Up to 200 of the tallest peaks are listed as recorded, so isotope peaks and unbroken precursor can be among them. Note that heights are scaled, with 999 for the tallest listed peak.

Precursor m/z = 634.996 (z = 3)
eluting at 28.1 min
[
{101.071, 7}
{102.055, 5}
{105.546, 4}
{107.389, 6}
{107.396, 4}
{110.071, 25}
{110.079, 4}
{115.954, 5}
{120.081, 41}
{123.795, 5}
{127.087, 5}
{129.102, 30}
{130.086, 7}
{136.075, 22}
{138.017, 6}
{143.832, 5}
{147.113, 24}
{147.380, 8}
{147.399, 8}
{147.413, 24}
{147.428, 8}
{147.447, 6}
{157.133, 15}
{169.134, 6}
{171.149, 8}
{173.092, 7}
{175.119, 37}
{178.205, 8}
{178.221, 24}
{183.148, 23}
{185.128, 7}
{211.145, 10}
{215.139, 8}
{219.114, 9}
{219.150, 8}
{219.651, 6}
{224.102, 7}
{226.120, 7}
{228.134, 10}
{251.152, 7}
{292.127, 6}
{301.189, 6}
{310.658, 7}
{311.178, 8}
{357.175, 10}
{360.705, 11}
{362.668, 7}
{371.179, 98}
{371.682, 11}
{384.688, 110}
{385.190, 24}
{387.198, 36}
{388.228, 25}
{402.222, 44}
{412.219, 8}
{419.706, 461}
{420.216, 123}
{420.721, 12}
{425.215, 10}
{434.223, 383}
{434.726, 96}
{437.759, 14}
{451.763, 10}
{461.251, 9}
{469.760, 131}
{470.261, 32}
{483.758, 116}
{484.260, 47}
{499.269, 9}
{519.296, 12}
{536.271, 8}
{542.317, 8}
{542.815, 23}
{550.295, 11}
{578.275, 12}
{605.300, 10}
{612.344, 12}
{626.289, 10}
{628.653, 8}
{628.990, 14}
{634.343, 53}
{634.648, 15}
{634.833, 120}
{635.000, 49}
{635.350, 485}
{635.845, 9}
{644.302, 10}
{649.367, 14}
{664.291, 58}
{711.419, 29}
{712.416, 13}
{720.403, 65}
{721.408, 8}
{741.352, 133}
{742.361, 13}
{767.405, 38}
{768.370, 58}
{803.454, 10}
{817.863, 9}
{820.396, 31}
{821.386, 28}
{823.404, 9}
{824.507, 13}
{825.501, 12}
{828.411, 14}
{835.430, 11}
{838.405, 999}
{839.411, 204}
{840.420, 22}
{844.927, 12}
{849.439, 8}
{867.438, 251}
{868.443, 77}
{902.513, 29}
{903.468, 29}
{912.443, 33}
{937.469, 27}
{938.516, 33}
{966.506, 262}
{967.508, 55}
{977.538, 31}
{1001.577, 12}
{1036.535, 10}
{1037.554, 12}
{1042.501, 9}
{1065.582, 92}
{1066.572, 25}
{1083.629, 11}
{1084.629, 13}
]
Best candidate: VPTHTLAM(+15.99)VVPPQEPDR (prob. 99%)
Modifications: oxidation on M8
Theoretical neutral mass: 1901.9669 Da
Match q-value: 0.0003
Measured neutral mass: 1901.966 Da
Residues whose order the peaks leave open: V1-L6, Q13-E14, P15-D16
Identified fragments: immonium Q (101.071), immonium E (102.055), immonium H (110.071), int. LA-CO (157.133), a2 (169.134), y1 (175.119), int. LA (185.128), int. TL (215.139), int. PQ (226.120), b7²⁺ (360.705), y6-NH3²⁺ (362.668), y6²⁺ (371.179), y6²⁺ 13C (371.682), y3 (387.198), y7²⁺ (419.706), b8-H2O²⁺ (425.215), b8²⁺ (434.223), b8²⁺ 13C (434.726), b9²⁺ (483.758), b9²⁺ 13C (484.260), int. PTHTL (550.295), y5-H2O (626.289), precursor-H2O³⁺ (628.990), precursor³⁺ (635.000), y5 (644.302), b6 (649.367), int. PPQEPD (664.291), b7 (720.403), b7 13C (721.408), y6 (741.352), y6 13C (742.361), y7-H2O (820.396), y7-NH3 (821.386), y7 (838.405), y7 13C (839.411), y7 13C2 (840.420), y15-H2O²⁺ (844.927), b8 (867.438), b8 13C (868.443), b9-CH4SO (902.513), y8 (937.469), a9 (938.516), b9 (966.506), b9 13C (967.508), b10-CH4SO (1001.577), y9 (1036.535), y9 13C (1037.554), b10 (1065.582), b10 13C (1066.572)

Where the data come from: Run on Orbitrap Fusion ETD, fragmented with HCD. Sample: chemically synthesised peptides.